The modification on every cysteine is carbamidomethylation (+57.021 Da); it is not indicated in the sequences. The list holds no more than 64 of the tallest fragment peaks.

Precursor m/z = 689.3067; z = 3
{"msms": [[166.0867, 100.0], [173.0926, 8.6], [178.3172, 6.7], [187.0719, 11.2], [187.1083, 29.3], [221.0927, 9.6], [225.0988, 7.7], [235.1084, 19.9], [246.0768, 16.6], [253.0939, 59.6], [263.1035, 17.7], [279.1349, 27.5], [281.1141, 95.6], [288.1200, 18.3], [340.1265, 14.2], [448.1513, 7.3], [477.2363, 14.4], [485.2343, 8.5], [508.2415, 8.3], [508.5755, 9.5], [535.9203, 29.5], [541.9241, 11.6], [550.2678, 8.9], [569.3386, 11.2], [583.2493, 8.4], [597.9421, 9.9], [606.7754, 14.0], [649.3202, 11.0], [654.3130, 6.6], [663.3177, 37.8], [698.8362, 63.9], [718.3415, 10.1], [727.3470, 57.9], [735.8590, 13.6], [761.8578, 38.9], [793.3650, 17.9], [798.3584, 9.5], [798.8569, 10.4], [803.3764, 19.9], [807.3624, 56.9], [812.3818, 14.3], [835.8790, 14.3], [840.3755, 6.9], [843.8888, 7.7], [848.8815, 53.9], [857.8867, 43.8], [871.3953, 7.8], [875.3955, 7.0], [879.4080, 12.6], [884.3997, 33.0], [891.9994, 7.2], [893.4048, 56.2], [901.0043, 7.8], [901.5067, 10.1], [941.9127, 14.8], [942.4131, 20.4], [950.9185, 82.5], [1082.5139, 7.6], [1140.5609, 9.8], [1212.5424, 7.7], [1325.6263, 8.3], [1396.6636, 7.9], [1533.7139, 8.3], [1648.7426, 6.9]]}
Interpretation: DHSKDGRWTELAGCTADF (99%)
Modified residues: only the fixed ones
Elemental formula: C87H128N26O31S
Theoretical neutral mass: 2064.8960 Da
Precursor mass error: +1.1 ppm
Matched intensity: 68%
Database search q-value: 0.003
Neutral mass: 2064.898 Da
Order not shown by the fragments: D1-H2, K4-D5, G6-E10
What each peak is:
166.0867  y1
173.0926  internal TA
187.0719  internal AD
225.0988  a2
253.0939  b2
263.1035  y2-H2O
281.1141  y2
288.1200  internal TAD
340.1265  b3
448.1513  internal CTAD
583.2493  b5
606.7754  b10(2+)
654.3130  b11-H2O(2+)
663.3177  b11(2+)
698.8362  b12(2+)
718.3415  b13-H2O(2+)
727.3470  b13(2+)
798.3584  b14-H2O(2+)
798.8569  b14-NH3(2+)
807.3624  b14(2+)
848.8815  b15-H2O(2+)
857.8867  b15(2+)
884.3997  b16-H2O(2+)
893.4048  b16(2+)
941.9127  b17-H2O(2+)
942.4131  b17-NH3(2+)
950.9185  b17(2+)
1212.5424  b10
1325.6263  b11
1396.6636  b12

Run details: This one is from Homo sapiens. The sample: method: Orbitrap Fusion Lumos, chymotrypsin digest, EThcD. Digestion was done with chymotrypsin. Dissociation method: HCD.